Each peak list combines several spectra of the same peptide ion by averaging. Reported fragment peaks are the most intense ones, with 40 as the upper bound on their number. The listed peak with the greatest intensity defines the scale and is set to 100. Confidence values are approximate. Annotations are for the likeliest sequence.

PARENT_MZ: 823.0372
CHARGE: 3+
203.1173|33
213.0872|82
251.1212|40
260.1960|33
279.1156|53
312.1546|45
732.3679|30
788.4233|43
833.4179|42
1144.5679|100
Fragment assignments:
| m/z | ion |
|---|---|
| 260.1960 | y2 |
| 732.3679 | y6 |
| 833.4179 | y7 |
| 1144.5679 | y10 |
| 213.0872 | int PD |
| 312.1546 | int PDV |
Candidate: SGSGYTGFTC(cam)YAAPDVTLEDDLK
Match confidence: about even, 60%
Other candidates: other - about even, 40%

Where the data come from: The biological material was derived from Escherichia coli. Note that fragmentation was by HCD.